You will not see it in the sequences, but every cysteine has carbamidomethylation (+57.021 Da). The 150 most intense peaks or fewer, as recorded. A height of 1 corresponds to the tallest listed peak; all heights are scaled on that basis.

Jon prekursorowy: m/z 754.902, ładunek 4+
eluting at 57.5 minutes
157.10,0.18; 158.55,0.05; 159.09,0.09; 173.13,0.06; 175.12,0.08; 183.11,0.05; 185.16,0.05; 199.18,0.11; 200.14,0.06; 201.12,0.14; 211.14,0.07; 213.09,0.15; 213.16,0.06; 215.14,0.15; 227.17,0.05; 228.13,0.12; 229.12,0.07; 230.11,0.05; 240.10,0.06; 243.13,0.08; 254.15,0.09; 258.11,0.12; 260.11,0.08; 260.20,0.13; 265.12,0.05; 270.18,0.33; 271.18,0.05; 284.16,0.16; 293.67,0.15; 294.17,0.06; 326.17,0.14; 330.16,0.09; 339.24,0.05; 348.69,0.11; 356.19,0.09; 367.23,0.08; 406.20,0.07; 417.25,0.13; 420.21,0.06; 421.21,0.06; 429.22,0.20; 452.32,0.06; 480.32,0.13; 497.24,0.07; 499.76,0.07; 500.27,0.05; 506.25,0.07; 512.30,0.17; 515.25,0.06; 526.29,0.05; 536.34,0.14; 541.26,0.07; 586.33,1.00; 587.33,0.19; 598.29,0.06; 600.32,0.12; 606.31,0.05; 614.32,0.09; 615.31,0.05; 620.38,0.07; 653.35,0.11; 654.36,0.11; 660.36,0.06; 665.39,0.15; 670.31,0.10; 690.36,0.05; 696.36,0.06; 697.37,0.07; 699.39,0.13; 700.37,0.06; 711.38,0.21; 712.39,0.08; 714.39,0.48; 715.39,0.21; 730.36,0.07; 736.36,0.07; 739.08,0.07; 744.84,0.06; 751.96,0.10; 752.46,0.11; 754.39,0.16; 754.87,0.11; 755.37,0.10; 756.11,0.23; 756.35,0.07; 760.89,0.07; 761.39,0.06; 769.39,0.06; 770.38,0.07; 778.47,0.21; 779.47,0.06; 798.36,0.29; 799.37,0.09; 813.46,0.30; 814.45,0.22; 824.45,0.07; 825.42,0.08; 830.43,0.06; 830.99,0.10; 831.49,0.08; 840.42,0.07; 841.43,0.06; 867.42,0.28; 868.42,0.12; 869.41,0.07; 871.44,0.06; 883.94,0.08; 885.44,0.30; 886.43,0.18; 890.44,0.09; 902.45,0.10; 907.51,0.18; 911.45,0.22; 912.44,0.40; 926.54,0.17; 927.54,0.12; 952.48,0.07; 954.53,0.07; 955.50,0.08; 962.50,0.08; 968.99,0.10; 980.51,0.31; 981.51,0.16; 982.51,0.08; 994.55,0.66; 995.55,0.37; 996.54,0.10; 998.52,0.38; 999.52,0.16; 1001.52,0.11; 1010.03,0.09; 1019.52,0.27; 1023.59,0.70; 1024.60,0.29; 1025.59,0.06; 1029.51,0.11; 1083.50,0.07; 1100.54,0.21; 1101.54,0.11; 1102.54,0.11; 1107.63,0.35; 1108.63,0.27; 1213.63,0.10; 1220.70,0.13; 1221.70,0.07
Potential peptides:
- KYETLSYLPDLSEEQLLSEIEYLLK (90%)
Modifications: none | Chemical formula: C139H218N28O46 | Monoisotopic mass: 3015.5580 Da | From protein: Ribulose bisphosphate carboxylase small subunit, chloroplastic (LOC107771723, Q84QE5) | Order not fixed by the main ion series: K1-E3, T4-Y7, P9-E13, E14-Q15, Y22-L23, L24-K25
Explained peaks: 260.20 y2+, 536.34 y4+, 665.39 y5+, 778.47 y6+, 907.51 y7+, 994.55 y8+, 1107.63 y9+, 1220.70 y10+, 1010.03 y17++, 421.21 b3+, 885.44 b7+, 998.52 b8+, 499.76 b8++, 770.38 b13++, 1001.52 y17-NH3++, 867.42 b7-H2O+, 980.51 b8-H2O+, 326.17 internal LPD, 330.16 internal LSE, 406.20 internal IEY, 500.27 b8++ M+1, 779.47 y6+ M+1, 868.42 b7-H2O+ M+1, 886.43 b7+ M+1, 981.51 b8-H2O+ M+1, 982.51 b8-H2O+ M+2, 995.55 y8+ M+1, 996.54 y8+ M+2, 999.52 b8+ M+1, 1108.63 y9+ M+1

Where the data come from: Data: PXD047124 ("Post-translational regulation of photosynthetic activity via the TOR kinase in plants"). Biological source: Nicotiana benthamiana. Sample conditions: material: leaf; treatment: vehicle (DMSO). Proteolysis: trypsin. Spectra from Q Exactive, fragmentation method HCD.